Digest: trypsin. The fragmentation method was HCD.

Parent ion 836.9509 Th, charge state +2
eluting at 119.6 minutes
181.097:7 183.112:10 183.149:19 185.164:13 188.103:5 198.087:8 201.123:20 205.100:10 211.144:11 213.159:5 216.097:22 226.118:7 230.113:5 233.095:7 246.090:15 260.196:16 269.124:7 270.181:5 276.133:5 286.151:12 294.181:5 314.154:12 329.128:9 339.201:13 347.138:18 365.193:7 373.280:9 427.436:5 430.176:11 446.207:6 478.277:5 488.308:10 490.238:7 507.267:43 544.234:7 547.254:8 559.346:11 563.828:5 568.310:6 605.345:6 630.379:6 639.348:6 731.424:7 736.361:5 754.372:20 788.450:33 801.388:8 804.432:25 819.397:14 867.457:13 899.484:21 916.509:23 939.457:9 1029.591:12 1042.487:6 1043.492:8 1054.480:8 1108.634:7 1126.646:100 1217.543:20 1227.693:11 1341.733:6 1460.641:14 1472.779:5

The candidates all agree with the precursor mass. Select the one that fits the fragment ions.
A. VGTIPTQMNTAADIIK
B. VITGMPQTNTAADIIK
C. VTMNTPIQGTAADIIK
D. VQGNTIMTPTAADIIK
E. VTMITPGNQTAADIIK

Answer: C
Match counts for b and y ions: 6 for A, 7 for B, 17 for C, 6 for D and 9 for E.

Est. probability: 0.99
Assigned peaks: [(1126.646, "y11"), (788.450, "y8"), (916.509, "y9"), (216.097, "int. NT"), (899.484, "y9-NH3"), (201.123, "b2"), (183.149, "int. PI-CO"), (347.138, "int. TMN"), (260.196, "y2"), (246.090, "int. MN"), (339.201, "int. PIQ"), (1029.591, "y10"), (314.154, "b3-H2O"), (211.144, "int. PI"), (1227.693, "y12"), (559.346, "y5"), (488.308, "y4"), (183.112, "b2-H2O"), (205.100, "int. TM-CO"), (373.280, "y3"), (329.128, "int. TMN-H2O"), (198.087, "int. NT-H2O"), (547.254, "b5"), (233.095, "int. TM"), (1108.634, "y11-H2O"), (731.424, "y7"), (630.379, "y6"), (568.310, "int. PIQGTA"), (605.345, "y12-H2O^2+"), (1341.733, "y13"), (446.207, "b4"), (1472.779, "y14"), (563.828, "y11^2+"), (230.113, "int. GTA"), (188.103, "int. NT-CO")]